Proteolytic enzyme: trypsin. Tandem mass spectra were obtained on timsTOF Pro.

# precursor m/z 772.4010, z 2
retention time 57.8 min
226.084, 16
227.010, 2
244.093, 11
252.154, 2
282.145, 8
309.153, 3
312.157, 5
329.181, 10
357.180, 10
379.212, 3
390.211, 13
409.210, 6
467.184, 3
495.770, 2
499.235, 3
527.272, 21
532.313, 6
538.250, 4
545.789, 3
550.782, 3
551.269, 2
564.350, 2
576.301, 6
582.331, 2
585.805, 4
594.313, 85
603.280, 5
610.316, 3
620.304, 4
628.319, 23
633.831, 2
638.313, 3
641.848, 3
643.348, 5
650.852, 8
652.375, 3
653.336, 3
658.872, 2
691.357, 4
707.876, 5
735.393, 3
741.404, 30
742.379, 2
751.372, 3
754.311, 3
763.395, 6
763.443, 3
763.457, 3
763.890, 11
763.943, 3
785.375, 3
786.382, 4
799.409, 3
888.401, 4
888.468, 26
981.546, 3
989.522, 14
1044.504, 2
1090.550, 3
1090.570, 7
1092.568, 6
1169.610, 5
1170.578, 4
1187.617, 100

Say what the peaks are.
1187.617 → y10
594.313 → y10++
741.404 → y6
888.468 → y7
628.319 → y5
527.272 → y4
226.084 → b2-H2O
989.522 → y8
390.211 → y3
244.093 → b2
763.890 → precursor-NH3++
329.181 → a3
357.180 → b3
650.852 → y11++
1090.570 → y9
763.395 → precursor-H2O++
1169.610 → y10-H2O
707.876 → y12++
585.805 → y10-NH3++
538.250 → b5-NH3
638.313 → b6-H2O
785.375 → b7-H2O
545.789 → y9++
641.848 → y11-H2O++
610.316 → y5-H2O

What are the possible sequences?
(ac)-SNLPTTFLTHSQR
Assignment confidence: 0.99
Close rivals: -

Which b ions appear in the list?
b2 and b3.